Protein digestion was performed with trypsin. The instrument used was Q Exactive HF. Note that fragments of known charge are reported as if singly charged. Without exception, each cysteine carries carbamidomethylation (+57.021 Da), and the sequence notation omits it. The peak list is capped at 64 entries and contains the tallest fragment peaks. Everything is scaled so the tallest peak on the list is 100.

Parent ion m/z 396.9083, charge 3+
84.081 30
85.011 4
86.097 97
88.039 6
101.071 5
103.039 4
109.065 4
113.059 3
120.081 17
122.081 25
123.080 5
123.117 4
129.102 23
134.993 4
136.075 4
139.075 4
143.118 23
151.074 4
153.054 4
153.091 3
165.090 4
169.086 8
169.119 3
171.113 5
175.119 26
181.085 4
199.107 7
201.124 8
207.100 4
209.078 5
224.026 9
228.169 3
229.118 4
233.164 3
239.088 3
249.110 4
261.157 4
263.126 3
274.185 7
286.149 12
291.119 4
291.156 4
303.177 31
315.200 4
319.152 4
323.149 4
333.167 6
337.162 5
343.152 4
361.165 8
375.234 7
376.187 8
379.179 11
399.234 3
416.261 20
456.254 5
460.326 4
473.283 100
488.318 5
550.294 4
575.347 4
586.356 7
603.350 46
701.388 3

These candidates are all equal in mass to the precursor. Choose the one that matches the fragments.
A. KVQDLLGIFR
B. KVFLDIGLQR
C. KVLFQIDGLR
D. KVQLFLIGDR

B.

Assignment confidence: 0.99
Matched peaks: 84.081 -> immonium K-NH3, 86.097 -> immonium L/I, 88.039 -> immonium D, 101.071 -> immonium Q, 120.081 -> immonium F, 143.118 -> internal IG-CO, 171.113 -> internal IG, 175.119 -> y1, 201.124 -> internal LD-CO, 228.169 -> b2, 229.118 -> internal LD, 233.164 -> internal FL-CO, 261.157 -> internal FL, 286.149 -> y2-NH3, 303.177 -> y2, 375.234 -> b3, 376.187 -> internal FLD, 399.234 -> y3-NH3, 416.261 -> y3, 456.254 -> y4-NH3, 460.326 -> a4, 473.283 -> y4, 488.318 -> b4, 586.356 -> y5, 603.350 -> b5, 701.388 -> y6